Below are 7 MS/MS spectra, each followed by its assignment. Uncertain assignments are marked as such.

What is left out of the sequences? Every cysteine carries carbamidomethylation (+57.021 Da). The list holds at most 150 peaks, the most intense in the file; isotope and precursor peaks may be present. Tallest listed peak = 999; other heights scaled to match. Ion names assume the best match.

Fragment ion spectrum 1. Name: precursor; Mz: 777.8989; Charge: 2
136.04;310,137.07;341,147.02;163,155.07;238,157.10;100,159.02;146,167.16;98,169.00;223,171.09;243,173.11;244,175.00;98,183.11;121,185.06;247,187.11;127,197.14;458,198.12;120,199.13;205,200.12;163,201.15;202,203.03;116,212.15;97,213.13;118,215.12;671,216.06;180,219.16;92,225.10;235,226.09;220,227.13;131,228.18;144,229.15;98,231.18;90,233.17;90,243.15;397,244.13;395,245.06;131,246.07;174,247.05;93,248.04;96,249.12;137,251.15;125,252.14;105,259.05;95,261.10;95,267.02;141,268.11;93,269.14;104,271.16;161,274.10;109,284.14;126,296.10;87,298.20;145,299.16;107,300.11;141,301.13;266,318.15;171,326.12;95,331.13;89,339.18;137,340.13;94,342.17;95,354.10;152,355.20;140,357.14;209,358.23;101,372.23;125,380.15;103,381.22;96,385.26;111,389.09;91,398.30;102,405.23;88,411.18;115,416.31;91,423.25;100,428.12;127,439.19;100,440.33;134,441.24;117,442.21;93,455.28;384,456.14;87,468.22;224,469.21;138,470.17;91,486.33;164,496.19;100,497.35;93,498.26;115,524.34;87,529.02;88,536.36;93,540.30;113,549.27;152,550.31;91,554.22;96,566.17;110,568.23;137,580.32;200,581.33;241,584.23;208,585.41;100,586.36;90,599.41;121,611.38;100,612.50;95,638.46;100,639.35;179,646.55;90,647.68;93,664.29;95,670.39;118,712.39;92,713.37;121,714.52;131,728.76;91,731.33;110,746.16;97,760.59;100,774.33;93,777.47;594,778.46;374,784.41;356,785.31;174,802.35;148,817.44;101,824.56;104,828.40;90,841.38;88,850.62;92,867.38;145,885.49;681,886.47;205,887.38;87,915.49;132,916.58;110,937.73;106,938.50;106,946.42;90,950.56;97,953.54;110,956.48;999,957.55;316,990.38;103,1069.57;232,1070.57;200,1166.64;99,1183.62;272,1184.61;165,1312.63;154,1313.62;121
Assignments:
y8	956.48
y7	885.49
a2	215.12
b2	243.15
y3	455.28
y6	784.41
y1-H2O	137.07
y8 iso1	957.55
immonium Y	136.04
y10	1183.62
y2-NH3	301.13
b5-H2O	581.33
y1	155.07
b2-H2O	225.10
y9	1069.57
b4-H2O	468.22
y4	584.23
y7 iso1	886.47
y6 iso1	785.31
y2	318.15
y10 iso1	1184.61
y11	1312.63
b3-H2O	354.10
b3	372.23
y11 iso1	1313.62
b5	599.41
b6	670.39
b9-H2O	953.54
y8-H2O	938.50
y4 iso1	585.41
y10-NH3	1166.64
b8-NH3	841.38
y3 iso1	456.14
Ranked matches:
1. ELENLATSLEHYK[+8.0142] (99%)
Molecular formula: C62[13C]6H107N15[15N]2O24
Monoisotopic mass: 1553.7817 Da
Taxon: Homo sapiens
Stretches of unproven order: E1-L2, S8-L9

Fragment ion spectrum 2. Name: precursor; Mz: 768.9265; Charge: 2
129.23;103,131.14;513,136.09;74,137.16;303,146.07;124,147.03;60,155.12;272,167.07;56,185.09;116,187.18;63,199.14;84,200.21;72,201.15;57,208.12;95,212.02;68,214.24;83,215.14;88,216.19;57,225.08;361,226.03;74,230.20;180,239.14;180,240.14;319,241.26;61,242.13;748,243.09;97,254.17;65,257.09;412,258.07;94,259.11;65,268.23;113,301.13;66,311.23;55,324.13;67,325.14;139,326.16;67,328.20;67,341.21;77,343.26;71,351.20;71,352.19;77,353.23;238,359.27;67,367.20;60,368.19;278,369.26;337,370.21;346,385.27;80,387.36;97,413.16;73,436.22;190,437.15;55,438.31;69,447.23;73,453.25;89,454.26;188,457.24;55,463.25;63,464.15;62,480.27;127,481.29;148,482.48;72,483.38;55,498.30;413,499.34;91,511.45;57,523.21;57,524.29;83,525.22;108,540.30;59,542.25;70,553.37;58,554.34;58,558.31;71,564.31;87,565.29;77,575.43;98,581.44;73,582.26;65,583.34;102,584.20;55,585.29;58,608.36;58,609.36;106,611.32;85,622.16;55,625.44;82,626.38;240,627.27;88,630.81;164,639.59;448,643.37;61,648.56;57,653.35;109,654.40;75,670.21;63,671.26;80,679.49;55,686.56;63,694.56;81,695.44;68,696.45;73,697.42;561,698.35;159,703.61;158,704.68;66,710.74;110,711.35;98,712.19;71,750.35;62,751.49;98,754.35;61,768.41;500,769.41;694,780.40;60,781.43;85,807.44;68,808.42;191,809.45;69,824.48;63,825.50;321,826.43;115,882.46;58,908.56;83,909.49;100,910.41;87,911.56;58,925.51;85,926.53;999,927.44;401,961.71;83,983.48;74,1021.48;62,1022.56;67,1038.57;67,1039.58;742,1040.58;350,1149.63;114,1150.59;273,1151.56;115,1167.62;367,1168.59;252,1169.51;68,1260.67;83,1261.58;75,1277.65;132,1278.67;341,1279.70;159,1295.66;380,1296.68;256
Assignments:
y8	926.53
b2	242.13
y9	1039.58
y6	697.42
y4 or b4	498.30
y8 iso1	927.44
y11	1295.66
y10	1167.62
b2-NH3	225.08
y9 iso1	1040.58
b3	370.21
y3	369.26
y7	825.50
y1-H2O	137.16
b10-H2O or y10-NH3	1150.59
y1	155.12
y11 iso1	1296.68
y5	626.38
b3-NH3	353.23
y7-NH3	808.42
y6 iso1	698.35
y4-NH3 or b4-NH3	481.29
y11-H2O	1277.65
b4-H2O or y4-H2O	480.27
y7 iso1	826.43
y10-H2O	1149.63
y2	268.23
y5-NH3	609.36
a5	583.34
y8-NH3	909.49
y5 iso1	627.27
b5	611.32
a2	214.24
y3-H2O	351.20
y7-NH3 iso1	809.45
y7-H2O	807.44
y5-H2O	608.36
Ranked matches:
1. LQQQLTQAQETLK[+8.0142] (99%)
Molecular formula: C59[13C]6H113N17[15N]2O23
Monoisotopic mass: 1535.8399 Da
Taxon: Homo sapiens
Stretches of unproven order: L1-Q2, Q9-E10

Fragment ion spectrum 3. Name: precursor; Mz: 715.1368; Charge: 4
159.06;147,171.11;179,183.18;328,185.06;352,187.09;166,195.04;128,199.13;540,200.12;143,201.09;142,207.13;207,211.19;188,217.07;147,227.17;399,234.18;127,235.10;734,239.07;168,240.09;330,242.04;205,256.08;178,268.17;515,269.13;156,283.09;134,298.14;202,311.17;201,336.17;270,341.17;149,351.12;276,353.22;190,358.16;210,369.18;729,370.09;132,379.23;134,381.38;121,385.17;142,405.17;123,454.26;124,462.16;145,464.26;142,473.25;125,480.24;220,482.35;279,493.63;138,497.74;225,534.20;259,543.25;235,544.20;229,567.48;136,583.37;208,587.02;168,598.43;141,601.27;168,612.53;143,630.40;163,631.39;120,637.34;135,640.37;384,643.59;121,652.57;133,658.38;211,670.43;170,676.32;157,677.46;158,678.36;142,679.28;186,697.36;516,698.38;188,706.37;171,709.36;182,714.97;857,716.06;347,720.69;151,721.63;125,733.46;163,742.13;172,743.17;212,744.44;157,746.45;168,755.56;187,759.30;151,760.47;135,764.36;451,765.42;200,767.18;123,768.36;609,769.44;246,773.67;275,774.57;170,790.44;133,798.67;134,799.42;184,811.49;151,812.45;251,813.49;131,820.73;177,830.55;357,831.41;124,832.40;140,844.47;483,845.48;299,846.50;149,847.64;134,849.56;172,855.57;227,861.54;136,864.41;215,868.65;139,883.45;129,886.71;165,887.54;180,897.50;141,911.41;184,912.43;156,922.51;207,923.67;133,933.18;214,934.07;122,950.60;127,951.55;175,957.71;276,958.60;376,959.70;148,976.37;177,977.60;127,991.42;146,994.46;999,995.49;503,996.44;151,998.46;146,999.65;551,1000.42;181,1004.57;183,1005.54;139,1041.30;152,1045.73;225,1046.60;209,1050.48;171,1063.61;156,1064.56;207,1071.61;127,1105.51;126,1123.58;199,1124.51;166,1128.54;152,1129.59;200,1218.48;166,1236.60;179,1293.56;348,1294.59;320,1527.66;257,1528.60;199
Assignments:
y10	994.46
y3	369.18
y8	768.36
y19 2+	999.65
y7	697.36
b3	268.17
y10 iso1	995.49
y15 2+	764.36
y6	640.37
b25 3+	830.55
y1	185.06
y13	1293.56
a3	240.09
y13 iso1	1294.59
y4	482.35
y15	1527.66
y8 iso1	769.44
b20 2+	1045.73
y5	583.37
y11	1123.58
y15 iso1	1528.60
y7 iso1	698.38
y12	1236.60
y11 iso1	1124.51
b8 or b23 3+	759.30
b16 2+	811.49
y4-H2O	464.26
y9	897.50
y3 iso1	370.09
y11-H2O	1105.51
Ranked matches:
1. GPILGSPHTPLFLPHGLEPEAGGTLPSR[+10.0083] (99%)
Molecular formula: C124[13C]6H203N31[15N]4O37
Monoisotopic mass: 2856.5162 Da
Taxon: Homo sapiens
Stretches of unproven order: G1-I3, L4-T9, P10-L13, P14-H15, P26-S27

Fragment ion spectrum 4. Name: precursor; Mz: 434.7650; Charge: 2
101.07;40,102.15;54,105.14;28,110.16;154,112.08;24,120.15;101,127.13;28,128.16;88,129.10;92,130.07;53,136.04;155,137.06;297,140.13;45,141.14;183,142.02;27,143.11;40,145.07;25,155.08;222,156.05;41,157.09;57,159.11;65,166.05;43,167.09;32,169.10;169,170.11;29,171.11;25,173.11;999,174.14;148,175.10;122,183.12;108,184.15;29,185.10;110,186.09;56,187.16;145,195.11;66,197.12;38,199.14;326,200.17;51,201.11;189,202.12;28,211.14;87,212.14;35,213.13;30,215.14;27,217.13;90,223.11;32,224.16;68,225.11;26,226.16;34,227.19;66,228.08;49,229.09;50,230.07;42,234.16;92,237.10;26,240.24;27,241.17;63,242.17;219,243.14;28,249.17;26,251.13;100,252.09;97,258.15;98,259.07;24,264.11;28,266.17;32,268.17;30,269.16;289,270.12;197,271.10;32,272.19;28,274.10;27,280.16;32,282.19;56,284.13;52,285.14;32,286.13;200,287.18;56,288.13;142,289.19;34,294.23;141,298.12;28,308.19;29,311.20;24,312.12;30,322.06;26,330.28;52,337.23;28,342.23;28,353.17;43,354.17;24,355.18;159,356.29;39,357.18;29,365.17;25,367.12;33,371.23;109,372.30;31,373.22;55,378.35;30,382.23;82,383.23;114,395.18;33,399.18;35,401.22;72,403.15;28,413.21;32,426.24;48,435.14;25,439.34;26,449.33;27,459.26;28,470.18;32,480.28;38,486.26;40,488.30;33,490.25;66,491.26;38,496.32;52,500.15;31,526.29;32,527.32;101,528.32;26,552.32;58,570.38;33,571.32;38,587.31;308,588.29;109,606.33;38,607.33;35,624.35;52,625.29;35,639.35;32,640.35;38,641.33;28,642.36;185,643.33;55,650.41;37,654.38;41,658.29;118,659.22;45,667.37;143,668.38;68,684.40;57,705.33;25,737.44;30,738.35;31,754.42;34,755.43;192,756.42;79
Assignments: none made
Ranked matches: unassigned

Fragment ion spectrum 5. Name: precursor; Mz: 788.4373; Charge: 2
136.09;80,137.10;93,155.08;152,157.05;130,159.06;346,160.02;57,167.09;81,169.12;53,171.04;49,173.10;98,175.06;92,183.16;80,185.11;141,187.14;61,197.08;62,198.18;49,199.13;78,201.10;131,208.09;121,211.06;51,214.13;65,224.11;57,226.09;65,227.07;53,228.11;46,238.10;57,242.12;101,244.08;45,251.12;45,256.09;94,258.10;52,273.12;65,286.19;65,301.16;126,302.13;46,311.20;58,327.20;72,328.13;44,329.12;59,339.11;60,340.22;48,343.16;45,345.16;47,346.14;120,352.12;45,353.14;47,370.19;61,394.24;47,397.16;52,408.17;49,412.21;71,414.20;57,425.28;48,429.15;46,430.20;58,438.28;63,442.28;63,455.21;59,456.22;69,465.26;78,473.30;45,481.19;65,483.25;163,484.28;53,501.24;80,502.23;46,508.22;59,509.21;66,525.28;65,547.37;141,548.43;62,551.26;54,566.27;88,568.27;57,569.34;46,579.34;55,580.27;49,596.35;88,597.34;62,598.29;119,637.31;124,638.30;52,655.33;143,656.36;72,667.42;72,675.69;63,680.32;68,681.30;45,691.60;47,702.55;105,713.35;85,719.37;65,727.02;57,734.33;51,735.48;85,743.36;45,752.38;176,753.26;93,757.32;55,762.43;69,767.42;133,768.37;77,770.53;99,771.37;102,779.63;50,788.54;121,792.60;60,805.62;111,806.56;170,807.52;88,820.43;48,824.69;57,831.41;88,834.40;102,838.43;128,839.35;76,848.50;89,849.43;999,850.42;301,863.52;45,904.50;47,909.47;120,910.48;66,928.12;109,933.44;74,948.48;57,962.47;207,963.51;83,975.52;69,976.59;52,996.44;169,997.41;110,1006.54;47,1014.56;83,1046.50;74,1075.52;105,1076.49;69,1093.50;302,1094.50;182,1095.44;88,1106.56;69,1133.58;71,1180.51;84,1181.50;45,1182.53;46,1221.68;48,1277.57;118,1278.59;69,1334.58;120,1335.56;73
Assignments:
y9	849.43
y9 iso1	850.42
y10	962.47
y8	752.38
b9-H2O	806.56
b6-H2O or y5-H2O	483.25
y1 or b2-H2O	155.08
y7	655.33
b4	301.16
y7-H2O	637.31
y6	598.29
y11 or b12	1075.52
y15 2+	702.55
b2	173.10
y1-H2O	137.10
y8 iso1	753.26
b7-H2O	596.35
b9-H2O iso1	807.52
y9-H2O	831.41
y10 iso1	963.51
y5 or b6	501.24
y7 iso1	656.36
a4	273.12
y2	286.19
b3-H2O	226.09
y8-H2O	734.33
b3	244.08
a6	473.30
Ranked matches:
1. ATAGSLILPPGPGGTMK[+8.0142] (99%)
Molecular formula: C63[13C]6H118N16[15N]2O21S
Monoisotopic mass: 1574.8582 Da
Taxon: Homo sapiens
Stretches of unproven order: A1-T2, S5-I7, P12-T15, M16-K17

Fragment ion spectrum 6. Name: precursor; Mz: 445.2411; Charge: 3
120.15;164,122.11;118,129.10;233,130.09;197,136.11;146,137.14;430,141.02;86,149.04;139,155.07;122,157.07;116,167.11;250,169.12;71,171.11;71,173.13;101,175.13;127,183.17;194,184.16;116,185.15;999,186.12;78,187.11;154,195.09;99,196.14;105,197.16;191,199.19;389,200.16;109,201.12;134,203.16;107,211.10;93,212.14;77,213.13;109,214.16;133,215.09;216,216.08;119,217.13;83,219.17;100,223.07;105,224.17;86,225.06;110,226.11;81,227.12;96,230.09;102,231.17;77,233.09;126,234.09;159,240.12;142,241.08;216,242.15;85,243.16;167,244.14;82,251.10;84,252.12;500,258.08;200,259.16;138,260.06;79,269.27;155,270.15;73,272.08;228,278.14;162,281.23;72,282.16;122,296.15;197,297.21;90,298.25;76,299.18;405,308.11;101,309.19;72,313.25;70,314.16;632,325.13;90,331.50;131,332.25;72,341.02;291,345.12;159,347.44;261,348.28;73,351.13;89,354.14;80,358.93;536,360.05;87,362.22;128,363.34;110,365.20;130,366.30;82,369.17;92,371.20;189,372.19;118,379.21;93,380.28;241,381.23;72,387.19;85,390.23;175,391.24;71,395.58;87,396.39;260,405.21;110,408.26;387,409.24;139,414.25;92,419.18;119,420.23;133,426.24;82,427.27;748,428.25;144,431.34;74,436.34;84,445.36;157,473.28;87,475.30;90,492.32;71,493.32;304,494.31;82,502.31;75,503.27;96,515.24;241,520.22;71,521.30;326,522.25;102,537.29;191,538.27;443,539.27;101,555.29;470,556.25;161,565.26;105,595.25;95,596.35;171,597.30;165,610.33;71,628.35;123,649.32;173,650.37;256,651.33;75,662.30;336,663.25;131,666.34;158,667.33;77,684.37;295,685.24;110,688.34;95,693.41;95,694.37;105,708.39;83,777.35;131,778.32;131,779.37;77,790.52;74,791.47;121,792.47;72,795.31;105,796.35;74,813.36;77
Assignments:
y1	185.15
y3	427.27
y2	314.16
b2	252.12
y4	555.29
y4-NH3	538.27
b4	408.26
b5	521.30
y5	684.37
b6	650.37
b7 2+ or b4-H2O	390.23
y4 iso1	556.25
y3 iso1	428.25
y5 iso1	685.24
b5 iso1	522.25
y4-NH3 iso1	539.27
y6	813.36
b6 iso1	651.33
a3	281.23
Ranked matches:
1. K[+8.0142]DGVLEEQIER[+10.0083] (99%)
Molecular formula: C43[13C]12H94N10[15N]6O21
Monoisotopic mass: 1332.7004 Da
Taxon: Homo sapiens
Stretches of unproven order: K1-D2, G3-V4

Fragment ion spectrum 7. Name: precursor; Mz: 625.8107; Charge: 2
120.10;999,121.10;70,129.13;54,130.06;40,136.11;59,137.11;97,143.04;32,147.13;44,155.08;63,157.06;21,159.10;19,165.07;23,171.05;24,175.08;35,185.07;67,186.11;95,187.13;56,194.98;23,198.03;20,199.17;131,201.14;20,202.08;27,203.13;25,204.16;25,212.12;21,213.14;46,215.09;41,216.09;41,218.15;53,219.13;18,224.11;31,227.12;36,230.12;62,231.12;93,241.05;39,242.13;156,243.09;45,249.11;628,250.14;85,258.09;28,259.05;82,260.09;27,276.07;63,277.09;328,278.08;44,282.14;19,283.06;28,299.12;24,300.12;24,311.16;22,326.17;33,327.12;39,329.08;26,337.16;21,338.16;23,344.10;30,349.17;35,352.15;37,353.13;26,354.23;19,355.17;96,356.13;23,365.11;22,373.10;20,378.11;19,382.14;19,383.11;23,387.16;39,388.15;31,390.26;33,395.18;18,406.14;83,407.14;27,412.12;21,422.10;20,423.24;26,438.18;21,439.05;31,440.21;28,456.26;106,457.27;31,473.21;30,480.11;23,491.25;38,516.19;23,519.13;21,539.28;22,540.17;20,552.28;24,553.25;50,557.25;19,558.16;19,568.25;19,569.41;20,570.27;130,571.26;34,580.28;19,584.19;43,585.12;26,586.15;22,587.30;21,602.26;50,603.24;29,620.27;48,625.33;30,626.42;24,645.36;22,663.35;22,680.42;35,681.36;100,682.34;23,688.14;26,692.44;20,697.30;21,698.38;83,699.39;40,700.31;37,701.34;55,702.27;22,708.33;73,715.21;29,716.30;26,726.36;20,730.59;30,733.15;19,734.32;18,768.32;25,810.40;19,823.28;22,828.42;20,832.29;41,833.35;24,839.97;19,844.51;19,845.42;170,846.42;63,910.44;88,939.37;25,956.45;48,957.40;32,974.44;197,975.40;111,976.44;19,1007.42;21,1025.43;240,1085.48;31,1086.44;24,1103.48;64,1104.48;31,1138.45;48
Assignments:
a2	249.11
b2	277.09
y8	974.44
y7	845.42
y2	242.13
y5	570.27
y8 iso1	975.40
y4	456.26
b5 or y6-NH3	681.36
y1-H2O	137.11
y3	355.17
y6	698.38
b3	406.14
b2-H2O	259.05
y9	1103.48
y1	155.08
y7 iso1	846.42
y8-H2O	956.45
y6 iso1	699.39
y5 iso1	571.26
y9-H2O	1085.48
y4 iso1	457.27
y2-H2O	224.11
y9 iso1	1104.48
b3 iso1	407.14
y3 iso1	356.13
y3-NH3	338.16
b5-H2O	663.35
y3-H2O	337.16
y7-NH3	828.42
Ranked matches:
1. FEEFQNTLSK[+8.0142] (99%)
Molecular formula: C50[13C]6H83N11[15N]2O19
Monoisotopic mass: 1249.6070 Da
Taxon: Homo sapiens
Stretches of unproven order: none

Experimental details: The specimen is from Homo sapiens. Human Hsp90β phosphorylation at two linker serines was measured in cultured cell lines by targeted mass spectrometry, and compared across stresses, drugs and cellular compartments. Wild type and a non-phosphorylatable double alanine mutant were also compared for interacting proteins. The instrument used was Orbitrap Fusion. Fragment m/z values are accurate only to about 0.5.